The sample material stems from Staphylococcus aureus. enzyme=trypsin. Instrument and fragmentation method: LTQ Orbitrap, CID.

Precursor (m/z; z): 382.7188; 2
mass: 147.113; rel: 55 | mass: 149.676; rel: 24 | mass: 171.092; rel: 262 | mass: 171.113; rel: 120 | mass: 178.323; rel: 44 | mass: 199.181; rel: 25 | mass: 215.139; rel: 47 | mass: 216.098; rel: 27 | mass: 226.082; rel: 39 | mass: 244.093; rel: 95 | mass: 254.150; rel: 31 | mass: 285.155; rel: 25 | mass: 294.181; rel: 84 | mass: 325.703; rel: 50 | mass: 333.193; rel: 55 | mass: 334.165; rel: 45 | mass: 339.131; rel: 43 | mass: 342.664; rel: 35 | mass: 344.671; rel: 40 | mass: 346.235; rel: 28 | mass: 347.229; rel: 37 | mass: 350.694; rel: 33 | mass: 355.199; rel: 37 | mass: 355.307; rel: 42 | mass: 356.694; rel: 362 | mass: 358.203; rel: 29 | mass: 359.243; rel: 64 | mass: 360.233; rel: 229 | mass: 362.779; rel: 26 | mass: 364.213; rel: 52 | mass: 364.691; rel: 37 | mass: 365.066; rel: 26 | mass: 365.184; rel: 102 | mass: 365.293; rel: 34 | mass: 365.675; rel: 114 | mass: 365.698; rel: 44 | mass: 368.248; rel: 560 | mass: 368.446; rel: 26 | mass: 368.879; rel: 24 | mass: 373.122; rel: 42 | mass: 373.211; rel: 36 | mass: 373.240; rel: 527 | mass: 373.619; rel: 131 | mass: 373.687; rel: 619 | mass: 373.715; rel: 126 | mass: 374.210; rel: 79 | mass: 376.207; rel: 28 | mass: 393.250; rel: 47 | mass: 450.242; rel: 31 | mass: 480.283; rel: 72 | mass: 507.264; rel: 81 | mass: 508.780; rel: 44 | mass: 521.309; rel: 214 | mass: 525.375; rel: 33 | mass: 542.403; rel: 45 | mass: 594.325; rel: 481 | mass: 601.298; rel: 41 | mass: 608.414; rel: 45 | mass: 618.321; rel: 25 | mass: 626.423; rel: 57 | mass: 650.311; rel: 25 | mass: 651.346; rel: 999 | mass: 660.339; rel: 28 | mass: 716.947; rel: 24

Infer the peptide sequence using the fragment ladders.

The 2+ precursor ion, m/z 382.7188, has neutral mass 763.423 Da.

y series, C-terminal end first, starting from the mass of water plus a proton (19.018):
y1 147.113: +128.095 = K
y2 294.181: +147.068 = F
y3 393.250: +99.069 = V
y4 480.283: +87.033 = S
y5 594.325: +114.042 = N
y6 651.346: +57.021 = G
Spacing between the final y ion and MH+: 113.08 = L/I

With a proton (1.007) as the starting point, the b ladder from the N-terminus reads:
b2 171.113: +170.106 = a gap that fits A + V, or G + L/I (order open)
b3 285.155: +114.042 = N
b? 618.321: +333.166 = a gap that fits F + W (order open)
Between the last b ion and the whole peptide (MH+ - H2O): 128.10 = K

Answer: the peptide is IGNSVFK, with calculated mass 763.423 Da. These steps cannot tell L from I.

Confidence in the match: 99%
Labelled peaks: y1 = 147.113, y2 = 294.181, y3 = 393.250, y4 = 480.283, y5 = 594.325, y6 = 651.346, b2 = 171.113, b3 = 285.155, b6 = 618.321, b6-NH3 = 601.298, parent-H2O 2+ = 373.715, parent-NH3 2+ = 374.210